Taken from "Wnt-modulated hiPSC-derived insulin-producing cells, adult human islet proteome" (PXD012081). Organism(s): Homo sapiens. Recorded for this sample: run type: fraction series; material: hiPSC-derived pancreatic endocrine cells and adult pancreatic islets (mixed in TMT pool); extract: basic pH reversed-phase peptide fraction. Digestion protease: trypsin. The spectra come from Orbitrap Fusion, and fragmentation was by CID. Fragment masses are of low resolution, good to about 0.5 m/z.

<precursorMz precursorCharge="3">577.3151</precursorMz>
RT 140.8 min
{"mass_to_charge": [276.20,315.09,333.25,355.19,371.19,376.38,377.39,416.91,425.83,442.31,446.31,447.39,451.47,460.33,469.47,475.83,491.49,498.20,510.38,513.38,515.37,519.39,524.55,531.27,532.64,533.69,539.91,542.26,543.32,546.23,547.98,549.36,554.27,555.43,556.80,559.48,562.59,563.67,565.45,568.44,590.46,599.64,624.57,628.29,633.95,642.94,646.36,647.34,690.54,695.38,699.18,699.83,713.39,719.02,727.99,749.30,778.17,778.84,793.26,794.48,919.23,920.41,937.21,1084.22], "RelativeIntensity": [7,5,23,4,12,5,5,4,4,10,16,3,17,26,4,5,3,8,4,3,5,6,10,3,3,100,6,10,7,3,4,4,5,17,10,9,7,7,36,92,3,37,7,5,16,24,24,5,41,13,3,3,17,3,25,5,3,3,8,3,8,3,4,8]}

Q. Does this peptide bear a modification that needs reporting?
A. Modified: yes (a TMT 6/10/11-plex tag on the N-terminus).

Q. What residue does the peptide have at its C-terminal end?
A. Arginine (R).

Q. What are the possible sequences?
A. (tmt)-GYLGETSFISIGTR (near certain, 99%)

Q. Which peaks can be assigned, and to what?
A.
ion	m/z
y2	276.20
y3	333.25
y4	446.31
y6	646.36
y7	793.26
y9^2	491.49
b5	749.30
b7^2	469.47
b9^2	599.64
b10^2	642.94
b12^2	727.99
y5-H2O	515.37
y13-H2O^2	713.39
b7-H2O^2	460.33
b10-H2O^2	633.95
b11-H2O^2	690.54
b8-H2O^2 or y5	533.69
y4 13C	447.39
y6 13C	647.34